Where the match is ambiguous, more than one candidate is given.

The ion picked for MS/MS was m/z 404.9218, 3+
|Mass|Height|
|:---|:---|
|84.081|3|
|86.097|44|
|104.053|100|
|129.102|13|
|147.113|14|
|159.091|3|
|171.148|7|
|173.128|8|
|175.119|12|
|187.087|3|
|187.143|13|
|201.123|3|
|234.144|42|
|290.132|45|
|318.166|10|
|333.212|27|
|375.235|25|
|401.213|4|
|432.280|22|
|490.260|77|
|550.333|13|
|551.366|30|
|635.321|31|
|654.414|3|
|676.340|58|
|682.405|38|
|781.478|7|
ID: LLRPAMVVVSK
ID confidence: 99%
Modified residues: none; Monoisotopic mass: 1211.7424 Da; Explained intensity: 54%; Bond coverage: 7 of 10; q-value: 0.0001; Precursor neutral mass: 1211.744 Da
Fragment annotation:
mz,ion
104.053,M immonium
86.097,L/I immonium
234.144,y2
682.405,b6
551.366,b5
333.212,y3
432.280,y4
147.113,y1
129.102,y1-H2O
550.333,y10(2+)
781.478,b7
84.081,K-NH3 immonium
654.414,a6

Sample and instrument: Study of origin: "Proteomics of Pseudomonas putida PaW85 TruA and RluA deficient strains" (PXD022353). The sample comes from Pseudomonas putida KT2440. Sample details: strain: PaW85 (KT2440 isogenic); material: whole cells; genotype: truA deletion; medium: M9 glucose + casamino acids; time: mid-log phase. Proteolysis was carried out with trypsin. The instrument used was LTQ Orbitrap XL.